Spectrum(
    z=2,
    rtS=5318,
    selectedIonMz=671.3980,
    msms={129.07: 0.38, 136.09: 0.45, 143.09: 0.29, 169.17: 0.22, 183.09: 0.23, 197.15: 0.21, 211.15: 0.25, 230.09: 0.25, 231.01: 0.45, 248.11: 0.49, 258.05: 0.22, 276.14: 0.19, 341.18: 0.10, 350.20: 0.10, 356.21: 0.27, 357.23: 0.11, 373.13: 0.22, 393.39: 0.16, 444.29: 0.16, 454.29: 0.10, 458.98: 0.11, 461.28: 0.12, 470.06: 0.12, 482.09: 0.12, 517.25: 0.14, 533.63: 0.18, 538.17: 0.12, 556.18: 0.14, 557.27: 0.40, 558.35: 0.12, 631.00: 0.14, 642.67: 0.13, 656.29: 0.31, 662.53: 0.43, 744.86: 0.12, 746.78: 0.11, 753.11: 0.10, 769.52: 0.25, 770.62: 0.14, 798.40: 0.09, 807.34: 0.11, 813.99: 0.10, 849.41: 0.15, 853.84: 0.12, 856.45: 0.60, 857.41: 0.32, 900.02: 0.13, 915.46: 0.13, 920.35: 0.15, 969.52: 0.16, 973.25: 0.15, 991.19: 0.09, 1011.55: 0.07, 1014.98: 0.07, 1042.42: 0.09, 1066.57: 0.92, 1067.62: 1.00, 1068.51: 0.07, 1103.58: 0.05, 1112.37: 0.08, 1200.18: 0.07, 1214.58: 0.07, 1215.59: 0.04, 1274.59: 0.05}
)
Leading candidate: QFPLSLVLAPTR (confidence 99%)
Calculated mass: 1340.7816 Da; Precursor error: -0.1 ppm; Bonds covered: 6 of 11; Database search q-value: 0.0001; Observed mass: 1340.781 Da; Stretches of unproven order: Q1-F2, P3-L4, A9-R12
Marked peaks: {"y4": 444.29, "y5": 557.27, "y6": 656.29, "y7": 769.52, "y8": 856.45, "y10": 1066.57, "b5-NH3": 556.18, "a2": 248.11, "b2-H2O or y2-H2O": 258.05, "y2 or b2": 276.14, "y3-NH3 or b3-NH3": 356.21, "y3 or b3": 373.13, "y9 or b9": 969.52, "precursor-H2O(2+)": 662.53, "y5 isotope": 558.35, "y7 isotope": 770.62, "y8 isotope": 857.41}

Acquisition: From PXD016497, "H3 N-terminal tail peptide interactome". The sample under study is from Xenopus laevis. Experimental condition: material: egg extract; extract: biotinylated H3.3 N-terminal tail peptide pull-down, streptavidin beads. Digestion: trypsin. These are HCD spectra acquired on Orbitrap Fusion. Expect fragment mass errors of up to 0.5 m/z.